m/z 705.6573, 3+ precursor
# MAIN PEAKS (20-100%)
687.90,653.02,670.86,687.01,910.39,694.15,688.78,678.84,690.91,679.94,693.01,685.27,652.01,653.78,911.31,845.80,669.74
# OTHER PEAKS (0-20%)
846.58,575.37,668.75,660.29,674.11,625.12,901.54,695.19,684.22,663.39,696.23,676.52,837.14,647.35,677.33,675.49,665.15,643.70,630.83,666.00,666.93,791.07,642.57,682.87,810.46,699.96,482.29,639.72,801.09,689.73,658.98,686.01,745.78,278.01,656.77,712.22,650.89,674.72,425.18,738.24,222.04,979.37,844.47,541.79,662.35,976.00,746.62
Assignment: [+57.0215]-THEAEIVEGENHTYC[+57.0215]IR
Certainty: leaning
Next best: TH[+57.0215]EAEIVEGENHTYC[+57.0215]IR (doubtful)
Localization is not certain.
Measured neutral mass: 2113.950 Da
Assigned peaks for the leading candidate:
278.01 → b2-H2O+
425.18 → b3+
482.29 → y7++
575.37 → y9++
625.12 → b5+ or b11-H2O++
639.72 → y10++
653.02 → y16+++
699.96 → precursor-H2O+++
712.22 → y5+
738.24 → b6+
745.78 → y12++
810.46 → y13++
845.80 → y14++
910.39 → y15++

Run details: The digest was prepared with trypsin. Dissociation method: CID. Fragments were measured at unit resolution, so match them within 0.5 m/z.